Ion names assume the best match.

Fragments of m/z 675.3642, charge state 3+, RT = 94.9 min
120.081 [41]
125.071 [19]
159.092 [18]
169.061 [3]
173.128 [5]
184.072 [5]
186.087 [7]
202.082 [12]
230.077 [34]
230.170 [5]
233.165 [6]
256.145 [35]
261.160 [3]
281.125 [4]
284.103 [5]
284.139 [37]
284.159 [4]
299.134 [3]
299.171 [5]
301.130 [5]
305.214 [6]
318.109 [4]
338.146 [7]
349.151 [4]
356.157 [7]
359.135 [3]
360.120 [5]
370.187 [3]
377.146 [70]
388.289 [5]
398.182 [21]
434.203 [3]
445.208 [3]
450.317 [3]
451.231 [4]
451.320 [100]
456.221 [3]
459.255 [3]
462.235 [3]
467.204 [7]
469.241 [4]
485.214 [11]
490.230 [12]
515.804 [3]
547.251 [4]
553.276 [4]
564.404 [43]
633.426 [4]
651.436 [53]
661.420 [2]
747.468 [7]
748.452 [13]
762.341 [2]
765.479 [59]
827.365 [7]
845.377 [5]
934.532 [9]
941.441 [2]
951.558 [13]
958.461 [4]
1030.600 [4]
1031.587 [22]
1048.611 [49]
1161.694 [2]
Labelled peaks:
y1 451.320
y2 564.404
y3 651.436
y4 765.479
y5 951.558
y6 1048.611
y7 1161.694
b2 230.077
b3 377.146
b4 490.230
b5 547.251
b7 762.341
y3-18 633.426
y4-18 747.468
y4-17 748.452
y5-17 934.532
y6-18 1030.600
y6-17 1031.587
y6-18(2+) 515.804
b3-18 359.135
b3-17 360.120
b8-18 845.377
b9-18 958.461
a2 202.082
a3 349.151
a4 462.235
GQ internal 186.087
FI-28 internal 233.165
PW-28 internal 256.145
FI internal 261.160
PW internal 284.139
IGQ internal 299.171
WN internal 301.130
PWN internal 398.182
PWNS internal 485.214
F immonium 120.081
W immonium 159.092
whole tag 305.214
Likeliest peptide: NDFIGQSTIPWNSLK(tmtpro)
Chance of being right: 0.99
Formula: C86[13C]7H143N21[15N]2O27; Precursor error: +0.4 ppm; Matched intensity: 86%; Cleavages seen: 12 of 14; Measured neutral mass: 2023.071 Da; Order taken from the database: N1-D2, Q6-S7

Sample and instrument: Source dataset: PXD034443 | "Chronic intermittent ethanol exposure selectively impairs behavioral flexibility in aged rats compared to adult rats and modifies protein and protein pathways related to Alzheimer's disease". Organism(s): Rattus norvegicus. Recorded for this sample: material: hippocampus; time: young adult (8 weeks old at start); tmt mix: ethanol gavage and water gavage rats; fraction: 4. Proteins were cut into peptides with trypsin. Acquisition was done on Q Exactive HF.